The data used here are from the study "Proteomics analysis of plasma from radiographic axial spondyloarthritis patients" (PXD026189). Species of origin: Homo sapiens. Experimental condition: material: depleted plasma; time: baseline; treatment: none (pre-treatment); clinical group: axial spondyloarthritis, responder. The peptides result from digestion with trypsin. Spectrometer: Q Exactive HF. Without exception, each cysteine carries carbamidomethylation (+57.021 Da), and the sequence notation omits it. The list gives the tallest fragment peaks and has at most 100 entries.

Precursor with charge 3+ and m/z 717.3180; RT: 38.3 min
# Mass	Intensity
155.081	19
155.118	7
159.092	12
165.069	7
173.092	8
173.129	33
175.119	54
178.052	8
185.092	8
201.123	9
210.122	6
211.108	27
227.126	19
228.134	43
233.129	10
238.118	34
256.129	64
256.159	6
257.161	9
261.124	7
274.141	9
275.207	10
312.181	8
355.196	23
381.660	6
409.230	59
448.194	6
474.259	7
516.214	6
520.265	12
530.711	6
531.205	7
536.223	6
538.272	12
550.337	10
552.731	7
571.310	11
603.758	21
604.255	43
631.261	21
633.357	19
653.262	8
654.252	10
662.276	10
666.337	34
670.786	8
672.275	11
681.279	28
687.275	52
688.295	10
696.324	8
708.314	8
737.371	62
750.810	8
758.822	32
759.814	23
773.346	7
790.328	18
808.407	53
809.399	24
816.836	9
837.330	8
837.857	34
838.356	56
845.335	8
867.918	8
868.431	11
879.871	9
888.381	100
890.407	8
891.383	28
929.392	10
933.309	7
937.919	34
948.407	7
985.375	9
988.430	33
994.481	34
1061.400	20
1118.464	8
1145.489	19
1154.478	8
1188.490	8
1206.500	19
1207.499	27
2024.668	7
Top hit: ATTVTGTPCQDWAAQEPHR with an aluminium ion in place of three protons (+23.958 Da); the site is not settled [90%]
Protein: Plasminogen (PLG, P00747) | Protein's organism: Homo sapiens | Observed mass: 2148.932 Da
Ion assignments: 175.119 = y1, 312.181 = y2, 409.230 = y3, 538.272 = y4, 666.337 = y5, 737.371 = y6, 808.407 = y7, 994.481 = y8, 631.261 = y10²⁺, 759.814 = y12²⁺, 173.092 = b2, 274.141 = b3, 474.259 = b5, 988.430 = b18²⁺, 520.265 = y4-H2O, 261.124 = y4-NH3²⁺, 750.810 = y12-H2O²⁺, 155.081 = b2-H2O, 256.129 = b3-H2O, 355.196 = b4-H2O, 159.092 = imm. W